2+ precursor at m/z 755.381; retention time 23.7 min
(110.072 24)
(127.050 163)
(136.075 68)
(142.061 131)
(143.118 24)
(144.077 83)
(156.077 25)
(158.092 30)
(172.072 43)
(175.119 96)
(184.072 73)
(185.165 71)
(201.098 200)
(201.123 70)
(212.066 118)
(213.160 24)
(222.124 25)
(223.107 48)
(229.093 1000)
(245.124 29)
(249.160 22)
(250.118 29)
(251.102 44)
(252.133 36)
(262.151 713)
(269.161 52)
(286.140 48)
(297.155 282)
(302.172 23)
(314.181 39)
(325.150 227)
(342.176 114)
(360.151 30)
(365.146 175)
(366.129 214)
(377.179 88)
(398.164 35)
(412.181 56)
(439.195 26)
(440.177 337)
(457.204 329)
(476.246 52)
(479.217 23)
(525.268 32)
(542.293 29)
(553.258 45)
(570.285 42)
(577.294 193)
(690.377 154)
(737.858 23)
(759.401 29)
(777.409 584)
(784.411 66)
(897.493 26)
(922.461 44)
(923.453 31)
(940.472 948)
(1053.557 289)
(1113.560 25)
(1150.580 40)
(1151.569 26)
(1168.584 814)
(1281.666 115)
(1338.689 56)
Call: (cam)-NGIDIYSLTVDSR (0.65)
Observed mass: 1508.747 Da
Marked peaks:
136.075  imm(Y)
144.077  a1
158.092  y1-NH3
172.072  b1
175.119  y1
201.098  a2
201.123  internal-SL
212.066  b2-NH3
223.107  internal-YS-CO
229.093  b2
245.124  y2-NH3
251.102  internal-YS
262.151  y2
286.140  internal-GID
302.172  internal-SLT
314.181  a3
325.150  b3-NH3
342.176  b3
360.151  y3-NH3
377.179  y3
439.195  b4-H2O
440.177  b4-NH3
457.204  b4
476.246  y4
479.217  internal-DIYS
542.293  a5
553.258  b5-NH3
570.285  b5
577.294  y5
690.377  y6
759.401  y7-H2O
777.409  y7
922.461  y8-H2O
923.453  y8-NH3
940.472  y8
1053.557  y9
1150.580  y10-H2O
1168.584  y10
1281.666  y11
1338.689  y12

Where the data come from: Sample details: organism: Mus musculus infected with Toxoplasma gondii; material: serum; treatment: infection with T. gondii RH tachyzoites; time: 60 h post-infection; extract: immunoprecipitation with anti-ESA mouse serum, SDS-PAGE. Proteins were subjected to digestion with trypsin. Data acquired on Q Exactive HF.